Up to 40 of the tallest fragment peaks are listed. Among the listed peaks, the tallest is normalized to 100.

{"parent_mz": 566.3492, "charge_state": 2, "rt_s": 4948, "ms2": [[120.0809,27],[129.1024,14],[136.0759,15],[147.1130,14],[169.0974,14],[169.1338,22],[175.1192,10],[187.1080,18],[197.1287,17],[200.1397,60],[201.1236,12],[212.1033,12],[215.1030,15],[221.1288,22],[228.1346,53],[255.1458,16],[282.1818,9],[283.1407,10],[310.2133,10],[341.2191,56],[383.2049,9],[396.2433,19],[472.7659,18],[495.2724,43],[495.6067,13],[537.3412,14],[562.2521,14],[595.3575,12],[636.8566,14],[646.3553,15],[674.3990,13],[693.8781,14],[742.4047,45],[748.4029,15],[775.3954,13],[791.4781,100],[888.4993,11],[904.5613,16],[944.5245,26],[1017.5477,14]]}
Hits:
1) NLLPVLVQHV | 99%
Chemical formula: C53H90N14O13 | Theoretical neutral mass: 1130.6812 Da | Precursor mass error: +2.4 ppm | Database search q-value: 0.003 | Precursor neutral mass: 1130.684 Da | Stretches of unproven order: N1-L2, P4-V5, L6-V7, H9-V10
Annotated peaks: 255.1458 y2, 383.2049 y3, 595.3575 y5, 791.4781 y7, 396.2433 y7^2+, 904.5613 y8, 228.1346 b2, 341.2191 b3, 537.3412 b5, 200.1397 a2, 169.1338 int PV-CO, 197.1287 int PV, 310.2133 int LPV, 674.3990 int PVLVQH

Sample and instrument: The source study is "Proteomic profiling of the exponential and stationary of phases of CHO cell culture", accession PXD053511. Material from Cricetulus griseus was analysed. Sample conditions: strain: CHO-K1GS (non-antibody producing); material: cell pellet; medium: CD FortiCHO with 4 mM L-glutamine; treatment: cycloheximide before harvest; dose: 100 µg/ml for 5 min; time: 96 h (exponential phase). Protease used: trypsin. The mass spectrometer used was Orbitrap Eclipse, with HCD as the fragmentation method.